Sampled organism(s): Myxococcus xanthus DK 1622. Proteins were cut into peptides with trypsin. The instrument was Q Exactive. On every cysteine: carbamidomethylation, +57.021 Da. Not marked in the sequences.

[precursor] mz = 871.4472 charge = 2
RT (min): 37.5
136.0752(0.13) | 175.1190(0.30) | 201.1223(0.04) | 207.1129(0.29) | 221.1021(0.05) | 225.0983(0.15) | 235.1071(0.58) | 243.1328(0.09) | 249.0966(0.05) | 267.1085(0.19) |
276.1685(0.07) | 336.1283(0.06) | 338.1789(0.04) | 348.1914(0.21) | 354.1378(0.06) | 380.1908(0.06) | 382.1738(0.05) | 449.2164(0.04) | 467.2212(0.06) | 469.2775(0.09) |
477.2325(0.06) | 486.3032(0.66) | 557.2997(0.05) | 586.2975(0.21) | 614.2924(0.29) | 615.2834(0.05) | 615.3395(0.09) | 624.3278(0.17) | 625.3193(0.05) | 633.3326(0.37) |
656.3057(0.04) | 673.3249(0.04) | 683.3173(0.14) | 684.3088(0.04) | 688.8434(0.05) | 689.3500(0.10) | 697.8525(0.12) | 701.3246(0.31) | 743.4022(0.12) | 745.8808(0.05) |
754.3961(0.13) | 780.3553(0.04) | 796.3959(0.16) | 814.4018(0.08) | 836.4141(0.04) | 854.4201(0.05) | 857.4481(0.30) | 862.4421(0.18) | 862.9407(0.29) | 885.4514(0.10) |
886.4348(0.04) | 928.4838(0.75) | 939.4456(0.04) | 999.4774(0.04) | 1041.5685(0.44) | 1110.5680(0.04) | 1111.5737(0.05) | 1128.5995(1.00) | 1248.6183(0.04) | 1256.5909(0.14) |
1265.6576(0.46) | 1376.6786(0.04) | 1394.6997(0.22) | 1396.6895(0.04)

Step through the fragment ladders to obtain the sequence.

Charge 2+ and m/z 871.4472 put the neutral mass of the precursor at 1740.880 Da.

y ions in order from the C-terminus, measured from water plus a proton (19.018):
y1 175.1190: +156.1012 = R
y2 276.1685: +101.0495 = T
y4 486.3032: +210.1347 = a gap that could be L/I + P
y5 615.3395: +129.0363 = E
y6 743.4022: +128.0627 = Q
y7 857.4481: +114.0459 = N
y8 928.4838: +71.0357 = A
y9 1041.5685: +113.0847 = L/I
y10 1128.5995: +87.0310 = S
y11 1265.6576: +137.0581 = H
y12 1394.6997: +129.0421 = E
From the last y ion up to MH+: 347.19 = an unassigned stretch

Take a proton (1.007) as the start and read the b series from the N-terminus:
b2 235.1071: +234.0998 = a gap that could be A + Y, or F + S, or H + P
b3 348.1914: +113.0843 = L/I
b4 477.2325: +129.0411 = E
b5 614.2924: +137.0599 = H
b6 701.3246: +87.0322 = S
b7 814.4018: +113.0772 = L/I
b8 885.4514: +71.0496 = A
b? 1256.5909: +371.1395 = an unassigned stretch

Partial sequence: {234.0998}LEHSLANQE{210.1347}TR. Leu and Ile weigh the same, so both are written L.

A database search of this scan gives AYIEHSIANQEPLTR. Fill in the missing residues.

- AY: calculated 234.100, observed 234.0998
- PL: calculated 210.137, observed 210.1347
Its calculated mass is 1740.879 Da, and the precursor gives 1740.880.

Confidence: almost certain, 99%
Labelled peaks:
- 1128.5995: y10
- 928.4838: y8
- 486.3032: y4
- 235.1071: b2
- 1265.6576: y11
- 1041.5685: y9
- 633.3326: y11(2+)
- 701.3246: b6
- 857.4481: y7
- 175.1190: y1
- 614.2924: b5
- 207.1129: a2
- 862.9407: p-NH3(2+)
- 1394.6997: y12
- 586.2975: a5
- 348.1914: b3
- 267.1085: internal EH
- 862.4421: p-H2O(2+)
- 624.3278: y11-H2O(2+)
- 796.3959: b7-H2O
- 225.0983: internal HS
- 683.3173: b6-H2O
- 1256.5909: b11
- 136.0752: immonium Y
- 754.3961: y13(2+)
- 743.4022: y6
- 697.8525: y12(2+)
- 885.4514: b8
- 243.1328: internal IE
- 615.3395: y5
- 469.2775: y4-NH3
- 814.4018: b7
- 276.1685: y2
- 380.1908: internal IEH
- 336.1283: internal EHS-H2O
- 477.2325: b4
- 354.1378: internal EHS
- 467.2212: internal IEHS
- 745.8808: y13-NH3(2+)
- 249.0966: internal EH-H2O
- 1111.5737: y10-NH3
- 688.8434: y12-H2O(2+)
- 673.3249: a6
- 1376.6786: y12-H2O
- 338.1789: internal HSI
- 201.1223: internal SI